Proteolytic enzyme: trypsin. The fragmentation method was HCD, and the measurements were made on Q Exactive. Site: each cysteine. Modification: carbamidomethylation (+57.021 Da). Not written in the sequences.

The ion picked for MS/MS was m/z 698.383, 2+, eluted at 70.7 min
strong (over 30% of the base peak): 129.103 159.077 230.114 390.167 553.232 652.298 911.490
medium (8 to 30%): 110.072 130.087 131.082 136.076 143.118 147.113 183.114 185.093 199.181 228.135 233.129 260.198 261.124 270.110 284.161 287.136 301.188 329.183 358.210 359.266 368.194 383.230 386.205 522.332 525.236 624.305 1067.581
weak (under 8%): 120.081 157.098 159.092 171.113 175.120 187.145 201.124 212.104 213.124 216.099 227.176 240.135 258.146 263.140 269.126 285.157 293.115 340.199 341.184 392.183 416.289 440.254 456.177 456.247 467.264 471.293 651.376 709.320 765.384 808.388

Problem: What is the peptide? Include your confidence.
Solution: TGAVGVPYEYVIK
Match confidence: secure
Alternatives: nothing close

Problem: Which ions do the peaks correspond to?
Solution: 230.114 [b3] | 159.077 [b2] | 911.490 [y7] | 390.167 [internal-PYE] | 553.232 [internal-PYEY] | 652.298 [internal-PYEYV] | 129.103 [y1-H2O] | 386.205 [b5] | 261.124 [internal-PY] | 368.194 [b5-H2O] | 147.113 [y1] | 233.129 [internal-PY-CO] | 260.198 [y2] | 301.188 [a4] | 358.210 [a5] | 136.076 [Imm-Y] | 143.118 [internal-AV-CO] | 522.332 [y4] | 1067.581 [y9] | 228.135 [internal-GAV] | 130.087 [y1-NH3] | 131.082 [a2] | 329.183 [b4] | 359.266 [y3] | 285.157 [internal-GAVG] | 765.384 [internal-PYEYVI] | 212.104 [b3-H2O] | 171.113 [internal-AV] | 392.183 [internal-EYV] | 293.115 [internal-YE] | 467.264 [b6-H2O] | 651.376 [y5] | 157.098 [internal-VG] | 263.140 [internal-YV] | 456.247 [y7²⁺] | 456.177 [internal-YEY]

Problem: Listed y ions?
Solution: y1, y2, y3, y4, y5, y7 and y9.

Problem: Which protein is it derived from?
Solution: DUF11 domain-containing protein (KSMBR1_1738, A0A2C9CHK8, Kuenenia stuttgartiensis), residues 104 to 116; it is shared, with other genes numbering 1.

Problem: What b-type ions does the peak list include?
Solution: b2, b3, b4 and b5.